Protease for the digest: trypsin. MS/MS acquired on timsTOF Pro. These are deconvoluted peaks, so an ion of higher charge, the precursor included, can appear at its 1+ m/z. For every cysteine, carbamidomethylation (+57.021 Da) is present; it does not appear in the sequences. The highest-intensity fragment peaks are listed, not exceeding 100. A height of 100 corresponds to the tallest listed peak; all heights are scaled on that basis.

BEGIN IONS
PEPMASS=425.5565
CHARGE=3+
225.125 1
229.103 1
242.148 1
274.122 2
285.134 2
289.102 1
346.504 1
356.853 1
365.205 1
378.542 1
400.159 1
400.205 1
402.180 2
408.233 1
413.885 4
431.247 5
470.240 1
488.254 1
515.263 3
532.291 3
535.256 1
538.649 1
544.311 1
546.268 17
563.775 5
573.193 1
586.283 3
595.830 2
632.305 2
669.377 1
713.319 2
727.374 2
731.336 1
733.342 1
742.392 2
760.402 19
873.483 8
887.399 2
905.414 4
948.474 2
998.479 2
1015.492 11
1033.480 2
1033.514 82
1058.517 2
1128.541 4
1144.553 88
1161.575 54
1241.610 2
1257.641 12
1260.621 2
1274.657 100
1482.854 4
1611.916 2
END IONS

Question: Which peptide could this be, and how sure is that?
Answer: {"LQCLK(hib)DFHK": 0.90}

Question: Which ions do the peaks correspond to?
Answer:
m/z 225.125: b2-NH3
m/z 242.148: b2
m/z 274.122: internal CL
m/z 285.134: internal FH
m/z 365.205: b5++
m/z 400.159: internal DFH
m/z 402.180: b3
m/z 431.247: y3
m/z 488.254: internal CLK(hib)
m/z 515.263: b4
m/z 546.268: y4
m/z 742.392: y5-H2O
m/z 760.402: y5
m/z 873.483: y6
m/z 1015.492: y7-H2O
m/z 1033.514: y7
m/z 1128.541: b8
m/z 1144.553: y8-NH3
m/z 1161.575: y8
m/z 1274.657: prec

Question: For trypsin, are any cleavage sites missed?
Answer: No, none.

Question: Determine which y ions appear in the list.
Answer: y3, y4, y5, y6, y7 and y8.

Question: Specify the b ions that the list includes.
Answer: b2, b3, b4, b5 and b8.